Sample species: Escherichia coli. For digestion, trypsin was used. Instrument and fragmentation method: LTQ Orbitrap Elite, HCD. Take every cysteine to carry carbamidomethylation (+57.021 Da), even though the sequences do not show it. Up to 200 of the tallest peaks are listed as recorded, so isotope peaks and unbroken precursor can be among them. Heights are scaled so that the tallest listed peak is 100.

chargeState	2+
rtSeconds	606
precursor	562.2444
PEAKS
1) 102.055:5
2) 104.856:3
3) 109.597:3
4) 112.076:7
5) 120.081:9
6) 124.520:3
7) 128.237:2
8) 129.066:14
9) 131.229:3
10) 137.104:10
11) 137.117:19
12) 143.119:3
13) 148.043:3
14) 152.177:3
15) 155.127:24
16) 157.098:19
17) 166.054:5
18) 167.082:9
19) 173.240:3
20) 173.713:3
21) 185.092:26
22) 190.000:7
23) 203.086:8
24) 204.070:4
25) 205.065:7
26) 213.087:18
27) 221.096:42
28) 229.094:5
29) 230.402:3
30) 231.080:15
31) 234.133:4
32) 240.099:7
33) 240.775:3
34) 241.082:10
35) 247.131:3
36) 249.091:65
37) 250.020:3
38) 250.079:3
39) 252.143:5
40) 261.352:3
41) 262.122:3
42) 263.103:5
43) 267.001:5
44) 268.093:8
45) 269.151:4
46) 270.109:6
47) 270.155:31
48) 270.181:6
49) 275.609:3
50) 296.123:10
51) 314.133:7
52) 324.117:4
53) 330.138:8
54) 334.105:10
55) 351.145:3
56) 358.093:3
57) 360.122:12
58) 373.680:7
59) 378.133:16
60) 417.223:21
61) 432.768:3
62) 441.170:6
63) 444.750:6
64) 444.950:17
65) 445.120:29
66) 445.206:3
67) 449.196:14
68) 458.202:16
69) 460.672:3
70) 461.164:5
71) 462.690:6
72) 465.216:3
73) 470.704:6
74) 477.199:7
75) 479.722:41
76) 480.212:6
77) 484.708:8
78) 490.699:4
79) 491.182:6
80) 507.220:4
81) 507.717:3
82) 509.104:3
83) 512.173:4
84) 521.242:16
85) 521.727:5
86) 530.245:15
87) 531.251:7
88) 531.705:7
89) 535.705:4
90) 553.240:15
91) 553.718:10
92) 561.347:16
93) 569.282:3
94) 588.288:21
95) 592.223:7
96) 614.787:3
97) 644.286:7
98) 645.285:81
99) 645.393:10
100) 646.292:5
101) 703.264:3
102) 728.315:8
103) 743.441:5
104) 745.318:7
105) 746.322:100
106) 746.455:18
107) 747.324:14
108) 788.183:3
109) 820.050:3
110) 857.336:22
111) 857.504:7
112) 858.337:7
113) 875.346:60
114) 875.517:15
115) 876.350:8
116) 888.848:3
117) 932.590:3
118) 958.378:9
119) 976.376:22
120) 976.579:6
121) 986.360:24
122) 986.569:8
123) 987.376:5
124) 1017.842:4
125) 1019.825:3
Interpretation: M(ox)TETGGNFDK(+8), 0.99
Precursor mass error: -0.0 ppm | Bonds covered: 6 of 9 | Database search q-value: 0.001 | Protein match: 3-hydroxydecanoyl-[acyl-carrier-protein] dehydratase (fabA, P0A6Q4) | Residues: 43-52 | Precursor neutral mass: 1122.474 Da | Stretches of unproven order: M1-T2, T4-G5, G6-N7
Identified fragments: 155.127 y1, 270.155 y2, 417.223 y3, 588.288 y5, 373.680 y7^2, 249.091 b2, 378.133 b3, 137.117 y1-H2O, 252.143 y2-H2O, 479.722 y9-H2O^2, 480.212 y9-NH3^2, 185.092 b2-CH4SO, 231.080 b2-H2O, 314.133 b3-CH4SO, 360.122 b3-H2O, 221.096 a2, 530.245 precursor-CH4SO^2, 553.240 precursor-H2O^2, 229.094 internal GGN, 330.138 internal TGGN, 102.055 Imm-E, 120.081 Imm-F